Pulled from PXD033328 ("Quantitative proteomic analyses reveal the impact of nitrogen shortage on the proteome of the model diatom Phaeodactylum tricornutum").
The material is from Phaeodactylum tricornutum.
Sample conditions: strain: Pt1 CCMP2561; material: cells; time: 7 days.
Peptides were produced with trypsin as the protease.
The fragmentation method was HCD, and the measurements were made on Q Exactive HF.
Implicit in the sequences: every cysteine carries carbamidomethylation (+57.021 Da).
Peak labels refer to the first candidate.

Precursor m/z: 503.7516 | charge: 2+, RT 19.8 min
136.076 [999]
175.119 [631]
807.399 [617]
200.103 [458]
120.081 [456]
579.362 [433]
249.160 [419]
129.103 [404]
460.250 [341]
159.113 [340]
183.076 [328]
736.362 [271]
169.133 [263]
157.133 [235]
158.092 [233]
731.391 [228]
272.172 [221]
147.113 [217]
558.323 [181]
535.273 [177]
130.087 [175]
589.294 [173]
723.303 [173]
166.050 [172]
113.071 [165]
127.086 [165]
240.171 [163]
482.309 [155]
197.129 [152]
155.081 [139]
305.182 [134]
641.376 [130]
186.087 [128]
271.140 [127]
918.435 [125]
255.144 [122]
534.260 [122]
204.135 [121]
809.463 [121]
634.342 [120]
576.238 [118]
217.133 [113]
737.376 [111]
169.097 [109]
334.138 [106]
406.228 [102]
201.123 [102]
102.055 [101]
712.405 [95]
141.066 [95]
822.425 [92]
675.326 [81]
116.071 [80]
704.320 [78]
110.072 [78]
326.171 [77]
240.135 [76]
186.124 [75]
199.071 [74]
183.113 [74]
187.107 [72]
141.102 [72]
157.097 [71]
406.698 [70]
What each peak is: 175.119 -> y1 +R; 460.250 -> y4 +GVE; 589.294 -> y5 +E; 736.362 -> y6 +F; 807.399 -> y7 +A; 200.103 -> b2 +AQ; 271.140 -> b3 +A; 158.092 -> y1-NH3; 918.435 -> y8-NH3; 183.076 -> b2-NH3; 334.138 -> internal FEG; 102.055 -> Imm-E; 120.081 -> Imm-F
ID: AQAFEGVER
Probability: 99%
Calculated mass: 1005.4880 Da
Precursor mass error: +0.7 ppm
Explained intensity: 32%
Precursor neutral mass: 1005.489 Da